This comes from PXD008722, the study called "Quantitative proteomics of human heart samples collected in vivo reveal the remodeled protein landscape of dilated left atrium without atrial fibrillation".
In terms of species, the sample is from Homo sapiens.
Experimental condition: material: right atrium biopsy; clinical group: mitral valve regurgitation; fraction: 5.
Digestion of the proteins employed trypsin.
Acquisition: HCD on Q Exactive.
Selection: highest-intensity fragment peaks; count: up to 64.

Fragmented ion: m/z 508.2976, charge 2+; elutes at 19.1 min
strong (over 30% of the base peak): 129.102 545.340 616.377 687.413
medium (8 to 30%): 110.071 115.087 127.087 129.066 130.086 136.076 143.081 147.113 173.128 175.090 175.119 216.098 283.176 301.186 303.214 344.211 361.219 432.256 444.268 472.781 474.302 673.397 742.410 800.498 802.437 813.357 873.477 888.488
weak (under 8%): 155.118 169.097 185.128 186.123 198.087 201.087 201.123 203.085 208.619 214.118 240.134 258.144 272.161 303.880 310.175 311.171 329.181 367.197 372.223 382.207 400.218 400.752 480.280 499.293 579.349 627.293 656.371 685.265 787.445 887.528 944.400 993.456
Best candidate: AGSLAALEKR
Confidence: 99%
Competing matches: none
Mods: none
Elemental formula: C43H78N14O14
Error: -1.5 ppm
Cleavages seen: 9 of 9
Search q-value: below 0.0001
Organism: Homo sapiens
Order not shown by the fragments: none
Interpreted peaks: AA-CO internal = 115.09, b2 = 129.07, AA internal = 143.08, SL-CO internal = 173.13, y1 = 175.12, LA internal = 185.13, b3-H2O = 198.09, SL internal = 201.12, b3 = 216.10, EK-H2O internal = 240.13, EK internal = 258.14, SLA internal = 272.16, a4 = 301.19, y2 = 303.21, b4-H2O = 311.17, b4 = 329.18, y6²⁺ = 344.21, a5 = 372.22, b5-H2O = 382.21, b5 = 400.22, y7²⁺ = 400.75, y3 = 432.26, y8²⁺ = 444.27, y9²⁺ = 472.78, prec-H2O²⁺ = 499.29, y4 = 545.34, y5 = 616.38, y6 = 687.41, y7 = 800.50, y8 = 887.53
Apparently also in the isolation window: SGKYVLGYK (2+), giving y1 = 147.11, y2 = 310.18, y3 = 367.20, y4 = 480.28, y5 = 579.35, y6 = 742.41